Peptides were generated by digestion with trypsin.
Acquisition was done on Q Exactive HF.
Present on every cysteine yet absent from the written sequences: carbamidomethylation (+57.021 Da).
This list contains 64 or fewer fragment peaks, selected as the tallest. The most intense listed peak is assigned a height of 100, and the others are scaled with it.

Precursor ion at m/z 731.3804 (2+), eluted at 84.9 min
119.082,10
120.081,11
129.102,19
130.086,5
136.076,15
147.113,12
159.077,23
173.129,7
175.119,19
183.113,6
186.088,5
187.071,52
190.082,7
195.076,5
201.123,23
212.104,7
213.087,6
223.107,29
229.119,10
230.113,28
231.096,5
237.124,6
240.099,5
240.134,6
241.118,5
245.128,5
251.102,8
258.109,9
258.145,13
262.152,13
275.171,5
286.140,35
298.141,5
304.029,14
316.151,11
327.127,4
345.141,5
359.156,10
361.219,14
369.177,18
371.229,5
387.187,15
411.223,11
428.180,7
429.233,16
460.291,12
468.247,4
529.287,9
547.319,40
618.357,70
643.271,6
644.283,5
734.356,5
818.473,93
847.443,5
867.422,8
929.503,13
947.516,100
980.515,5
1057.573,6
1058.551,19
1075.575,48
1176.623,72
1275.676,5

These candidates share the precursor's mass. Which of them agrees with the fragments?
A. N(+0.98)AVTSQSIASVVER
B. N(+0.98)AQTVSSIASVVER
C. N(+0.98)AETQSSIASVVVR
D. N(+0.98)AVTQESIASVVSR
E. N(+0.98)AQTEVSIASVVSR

(D)
Tally of matched b and y ions: 7 for A, 4 for B, 3 for C, 14 for D and 10 for E.

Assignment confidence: 98%
Peak identities:
- y1, 175.119
- y2, 262.152
- y3, 361.219
- y4, 460.291
- y5, 547.319
- y6, 618.357
- y8, 818.473
- y9, 947.516
- y10, 1075.575
- y11, 1176.623
- b2, 187.071
- b3, 286.140
- b4, 387.187
- b6, 644.283
- y9-H2O, 929.503
- y10-H2O, 1057.573
- y10-NH3, 1058.551
- y10-H2O++, 529.287
- b4-H2O, 369.177
- a2, 159.077
- a3, 258.145
- int VT-CO, 173.129
- int VT-H2O, 183.113
- int VT, 201.123
- int TQ-H2O, 212.104
- int TQ, 230.113
- int QE-H2O, 240.099
- int QE, 258.109
- int QES, 345.141
- int TQE, 359.156
- int IASV, 371.229